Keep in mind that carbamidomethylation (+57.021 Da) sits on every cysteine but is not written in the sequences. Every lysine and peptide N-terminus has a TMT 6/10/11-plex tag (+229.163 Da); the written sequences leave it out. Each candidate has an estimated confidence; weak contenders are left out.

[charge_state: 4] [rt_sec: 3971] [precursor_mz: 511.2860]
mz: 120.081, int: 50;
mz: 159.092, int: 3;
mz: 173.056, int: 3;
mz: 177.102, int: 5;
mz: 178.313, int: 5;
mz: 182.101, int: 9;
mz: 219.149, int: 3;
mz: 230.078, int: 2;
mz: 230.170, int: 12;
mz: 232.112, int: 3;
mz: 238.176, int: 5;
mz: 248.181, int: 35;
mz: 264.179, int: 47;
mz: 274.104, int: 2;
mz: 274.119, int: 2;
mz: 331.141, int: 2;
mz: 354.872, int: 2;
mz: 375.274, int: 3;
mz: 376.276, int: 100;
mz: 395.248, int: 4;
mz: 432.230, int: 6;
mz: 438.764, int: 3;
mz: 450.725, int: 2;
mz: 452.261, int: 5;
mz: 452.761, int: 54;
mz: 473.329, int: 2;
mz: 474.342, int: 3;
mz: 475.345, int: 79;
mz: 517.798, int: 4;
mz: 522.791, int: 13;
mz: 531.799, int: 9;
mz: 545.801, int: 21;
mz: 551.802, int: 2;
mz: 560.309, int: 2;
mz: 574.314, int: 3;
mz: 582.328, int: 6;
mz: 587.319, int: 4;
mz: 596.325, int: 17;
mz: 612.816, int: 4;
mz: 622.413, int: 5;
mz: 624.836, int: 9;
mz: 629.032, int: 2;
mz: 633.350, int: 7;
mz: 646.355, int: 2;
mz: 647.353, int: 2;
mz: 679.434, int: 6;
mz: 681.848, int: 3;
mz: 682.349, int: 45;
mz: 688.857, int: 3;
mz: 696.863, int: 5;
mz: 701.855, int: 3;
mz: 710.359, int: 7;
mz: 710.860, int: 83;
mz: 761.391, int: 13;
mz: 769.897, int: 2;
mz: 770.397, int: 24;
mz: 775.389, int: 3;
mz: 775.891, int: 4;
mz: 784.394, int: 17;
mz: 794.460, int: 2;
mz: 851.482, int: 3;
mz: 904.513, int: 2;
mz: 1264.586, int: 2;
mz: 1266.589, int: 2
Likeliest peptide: SDKDWTGDGFVK (0.99)
Mods: only the fixed ones
Formula: C84[13C]12H147N18[15N]3O27
Monoisotopic mass: 2041.1089 Da
Explained intensity: 69%
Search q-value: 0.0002
Neutral mass: 2041.115 Da
Residues the ladder does not order: S1-D2
Assignments:
376.276 → y1
475.345 → y2
238.176 → y2^2
622.413 → y3
679.434 → y4
794.460 → y5
851.482 → y6
432.230 → b2
395.248 → b3^2
904.513 → b4
452.761 → b4^2
545.801 → b5^2
596.325 → b6^2
624.836 → b7^2
682.349 → b8^2
710.860 → b9^2
784.394 → b10^2
587.319 → b6-H2O^2
701.855 → b9-H2O^2
775.389 → b10-H2O^2
173.056 → int GD
230.078 → int GDG
274.104 → int TGD
120.081 → immonium F
159.092 → immonium W
230.170 → whole tag
775.891 → b10-H2O^2 isotope

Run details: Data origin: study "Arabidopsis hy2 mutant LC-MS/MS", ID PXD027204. The origin of the sample is Arabidopsis thaliana. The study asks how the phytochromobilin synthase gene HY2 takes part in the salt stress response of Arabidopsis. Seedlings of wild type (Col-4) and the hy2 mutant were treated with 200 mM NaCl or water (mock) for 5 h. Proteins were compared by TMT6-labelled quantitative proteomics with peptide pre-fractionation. Sample details: strain: Col-4; material: seedlings; genotype: wild type; medium: half-strength Murashige and Skoog, 1% sucrose, agar; fraction: 5. Digested with trypsin. For these measurements the instrument was Orbitrap Fusion Lumos and fragmentation was done by HCD.